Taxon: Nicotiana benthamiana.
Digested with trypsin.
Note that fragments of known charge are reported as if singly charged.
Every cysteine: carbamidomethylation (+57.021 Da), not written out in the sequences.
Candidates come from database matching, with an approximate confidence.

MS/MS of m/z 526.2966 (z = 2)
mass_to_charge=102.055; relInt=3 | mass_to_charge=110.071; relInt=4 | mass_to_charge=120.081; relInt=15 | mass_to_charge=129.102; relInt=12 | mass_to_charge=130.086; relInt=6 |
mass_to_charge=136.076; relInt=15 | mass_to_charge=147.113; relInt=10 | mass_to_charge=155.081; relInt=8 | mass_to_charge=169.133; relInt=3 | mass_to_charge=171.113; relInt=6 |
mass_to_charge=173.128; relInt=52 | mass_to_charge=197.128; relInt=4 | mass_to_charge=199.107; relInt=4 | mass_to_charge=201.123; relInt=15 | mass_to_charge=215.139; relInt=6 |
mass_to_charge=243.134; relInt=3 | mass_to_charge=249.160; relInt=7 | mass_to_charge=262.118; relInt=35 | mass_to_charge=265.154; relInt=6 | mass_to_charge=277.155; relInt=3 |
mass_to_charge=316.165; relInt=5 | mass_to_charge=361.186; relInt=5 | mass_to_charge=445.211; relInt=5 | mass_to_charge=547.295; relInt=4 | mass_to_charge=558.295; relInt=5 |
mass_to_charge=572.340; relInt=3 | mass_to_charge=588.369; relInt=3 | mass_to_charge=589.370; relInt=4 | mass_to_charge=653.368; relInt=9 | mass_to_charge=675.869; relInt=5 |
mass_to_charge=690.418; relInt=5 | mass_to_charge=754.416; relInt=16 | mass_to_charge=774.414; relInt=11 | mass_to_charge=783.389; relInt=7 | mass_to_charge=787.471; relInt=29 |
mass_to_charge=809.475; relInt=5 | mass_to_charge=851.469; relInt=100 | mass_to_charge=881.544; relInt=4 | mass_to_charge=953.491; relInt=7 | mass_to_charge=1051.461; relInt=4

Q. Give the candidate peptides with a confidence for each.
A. SIPTVM(+15.99)IFK
ID confidence: firm, 99%

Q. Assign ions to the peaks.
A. 120.081 Imm-F, 129.102 y1-H2O, 130.086 y1-NH3, 147.113 y1, 171.113 internal PT-CO, 173.128 a2, 199.107 internal PT, 201.123 b2, 277.155 y2-NH3, 445.211 internal PTVM(+15.99), 558.295 internal PTVM(+15.99)I, 589.370 y5-CH4SO, 653.368 y5, 690.418 y6-CH4SO, 754.416 y6, 787.471 y7-CH4SO, 851.469 y7

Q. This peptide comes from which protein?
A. Thioredoxin-like (LOC104233123, A0A1U7XE67, Nicotiana sylvestris), residues 150 to 158 (not unique: other genes encoding it, 5).

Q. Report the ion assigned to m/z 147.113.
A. Peak m/z 147.113 -> y1: the last residue (K), charge 1+.

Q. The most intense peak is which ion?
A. What appears at m/z 851.469 is y7, namely the last 7 residues (PTVMIFK), charge 1+.